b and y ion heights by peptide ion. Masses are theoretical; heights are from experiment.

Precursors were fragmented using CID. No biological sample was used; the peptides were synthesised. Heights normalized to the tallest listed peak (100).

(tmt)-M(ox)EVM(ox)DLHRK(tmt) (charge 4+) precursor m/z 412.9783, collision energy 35
335.222=6(y3^2)  348.866=8(y6^3)  376.276=5(y1)  377.206=7(b1)  381.888=10(y7^3)  425.213=2(b8^3)
449.277=34(y5^2)  506.248=20(b2)  522.795=100(y6^2)  572.329=2(y7^2)  605.317=4(b3)

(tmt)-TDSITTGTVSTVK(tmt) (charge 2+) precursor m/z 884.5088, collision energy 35
331.218=10(b1)  376.276=50(y1)  446.245=100(b2)  475.344=20(y2)  533.277=37(b3)  576.392=19(y3)
618.374=20(y10^2)  646.361=36(b4)  663.424=51(y4)  719.404=4(y12^2)  747.409=23(b5)  762.492=24(y5)
848.456=15(b6)  863.540=16(y6)  905.478=10(b7)  920.561=43(y7)  1006.525=21(b8)  1021.609=35(y8)
1105.594=22(b9)  1122.657=62(y9)  1192.626=14(b10)  1235.741=12(y10)  1293.674=9(b11)  1322.773=85(y11)
1392.742=16(b12)  1437.800=11(y12)

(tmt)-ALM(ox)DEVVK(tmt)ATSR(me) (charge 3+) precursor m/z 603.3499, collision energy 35
189.135=3(y1)  301.207=4(b1)  377.214=2(y3)  414.291=4(b2)  448.251=3(y4)  502.327=25(y7^2)
561.327=4(b3)  566.848=100(y8^2)  624.361=5(y9^2)  676.354=16(b4)  680.899=12(b8^2)  697.879=4(y10^2)
716.418=6(b9^2)  754.421=5(y11^2)  766.942=5(b10^2)  805.396=8(b5)  810.458=11(b11^2)  904.578=4(y6)
1003.646=1(y7)

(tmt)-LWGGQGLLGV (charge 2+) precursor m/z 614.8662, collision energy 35
288.192=24(y3)  343.254=12(b1)  401.276=4(y4)  458.297=12(y5)  529.334=24(b2)  586.356=24(y6)
643.377=8(y7)  700.399=12(y8)  771.435=12(b5)  828.457=12(b6)  886.478=12(y9)  941.541=100(b7)
1054.625=12(b8)  1111.646=4(b9)

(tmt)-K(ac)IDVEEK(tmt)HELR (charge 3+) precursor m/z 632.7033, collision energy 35
288.203=31(y2)  400.276=20(b1)  417.246=3(y3)  456.285=20(y5^2)  493.274=2(b6^2)  513.360=15(b2)
520.806=26(y6^2)  554.305=6(y4)  585.327=4(y7^2)  628.387=16(b3)  634.862=3(y8^2)  671.903=10(b7^2)
692.375=4(y9^2)  727.455=6(b4)  740.432=22(b8^2)  748.917=20(y10^2)  804.953=100(b9^2)  856.498=11(b5)
861.496=38(b10^2)  985.540=8(b6)  1040.605=1(y6)

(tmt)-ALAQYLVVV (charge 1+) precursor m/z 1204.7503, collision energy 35
414.291=3(b2)  485.328=5(b3)  613.387=14(b4)  776.450=29(b5)  889.534=62(b6)  988.603=100(b7)
1087.671=88(b8)

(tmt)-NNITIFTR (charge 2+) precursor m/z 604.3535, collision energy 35
175.119=10(y1)  268.663=1(y4^2)  276.167=5(y2)  319.187=6(y5^2)  344.213=23(b1)  423.235=13(y3)
458.256=41(b2)  536.319=13(y4)  571.340=42(b3)  637.367=37(y5)  672.388=71(b4)  750.451=24(y6)
785.472=100(b5)  864.494=31(y7)  932.540=53(b6)  1033.588=36(b7)

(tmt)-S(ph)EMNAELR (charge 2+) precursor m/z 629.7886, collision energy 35
288.203=100(y2)  301.666=2(y5^2)  367.187=1(y6^2)  397.169=12(b1)  417.246=8(y3)  431.708=1(y7^2)
488.283=14(y4)  526.211=12(b2)  602.326=25(y5)  657.252=12(b3)  733.366=27(y6)  771.295=14(b4)
842.332=11(b5)  862.409=27(y7)  971.374=63(b6)  1084.458=12(b7)

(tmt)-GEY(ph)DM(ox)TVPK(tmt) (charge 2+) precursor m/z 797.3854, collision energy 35
376.276=6(y1)  416.234=4(b2)  473.328=100(y2)  572.397=6(y3)  659.264=1(b3)  673.445=4(y4)
774.291=39(b4)  820.480=16(y5)  921.326=3(b5)  935.507=2(y6)  1022.374=3(b6)  1121.442=33(b7)
1218.495=1(b8)

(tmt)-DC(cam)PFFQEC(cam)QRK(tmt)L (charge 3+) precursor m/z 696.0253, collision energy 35
345.197=47(b1)  387.263=6(y4^2)  467.279=50(y5^2)  489.360=29(y2)  505.228=44(b2)  531.800=3(y6^2)
595.829=9(y7^2)  602.281=6(b3)  645.461=3(y3)  669.364=15(y8^2)  742.898=6(y9^2)  749.349=53(b4)
773.519=3(y4)  791.424=44(y10^2)  799.358=12(b10^2)  871.439=100(y11^2)  896.417=29(b5)  933.550=12(y5)
1024.476=15(b6)  1062.593=6(y6)  1153.519=24(b7)  1190.651=3(y7)

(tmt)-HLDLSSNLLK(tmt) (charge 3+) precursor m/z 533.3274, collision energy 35
354.716=1(b4^2)  358.747=1(y4^2)  376.276=38(y1)  398.232=2(b5^2)  402.263=1(y5^2)  441.748=2(b6^2)
489.360=57(y2)  498.769=20(b7^2)  555.311=100(b8^2)  602.444=5(y3)  611.853=36(b9^2)  708.424=1(b4)
716.487=2(y4)  795.456=2(b5)  882.488=1(b6)

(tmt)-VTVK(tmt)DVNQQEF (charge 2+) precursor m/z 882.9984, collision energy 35
329.239=5(b1)  430.286=4(b2)  501.323=40(b5^2)  529.355=4(b3)  551.246=7(y4)  607.879=15(b7^2)
671.908=21(b8^2)  735.938=59(b9^2)  764.357=2(y6)  800.459=100(b10^2)  886.613=4(b4)  1001.640=25(b5)
1100.708=8(b6)  1214.751=8(b7)  1236.642=7(y8)  1335.711=3(y9)  1342.809=5(b8)  1436.758=9(y10)